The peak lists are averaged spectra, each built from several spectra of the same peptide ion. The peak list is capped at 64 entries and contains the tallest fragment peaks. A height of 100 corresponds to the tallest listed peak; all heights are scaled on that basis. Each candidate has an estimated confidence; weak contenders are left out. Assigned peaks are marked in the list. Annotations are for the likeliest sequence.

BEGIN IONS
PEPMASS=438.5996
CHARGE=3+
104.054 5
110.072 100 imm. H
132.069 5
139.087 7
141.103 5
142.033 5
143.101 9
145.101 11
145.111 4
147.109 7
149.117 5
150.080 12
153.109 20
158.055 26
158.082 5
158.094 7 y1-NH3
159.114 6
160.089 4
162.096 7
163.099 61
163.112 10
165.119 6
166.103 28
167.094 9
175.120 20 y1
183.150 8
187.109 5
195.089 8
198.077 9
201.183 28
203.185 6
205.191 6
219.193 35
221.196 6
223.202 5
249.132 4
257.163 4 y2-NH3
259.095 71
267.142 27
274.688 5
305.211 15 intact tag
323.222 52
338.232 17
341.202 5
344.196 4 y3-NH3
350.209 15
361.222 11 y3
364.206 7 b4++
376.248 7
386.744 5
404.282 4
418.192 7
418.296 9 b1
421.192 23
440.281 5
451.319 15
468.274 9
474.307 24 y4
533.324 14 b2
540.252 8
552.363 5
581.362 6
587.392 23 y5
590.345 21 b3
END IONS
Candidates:
* [+304.2054]-IDGHLISVR [secure, 99%]
Modifications: an iTRAQ 8-plex tag on the N-terminus | Chemical formula: C51[13C]7H100N17[15N]O16 | Theoretical neutral mass: 1312.7770 Da | Explained intensity: 28% | Bonds covered: 7 of 8 | From protein: Ribosomal large subunit pseudouridine synthase B (rluB, P37765) | Position in protein: 52-60 | Taxon: Escherichia coli

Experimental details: The sample was sourced from Escherichia coli. Fragmentation was done with HCD.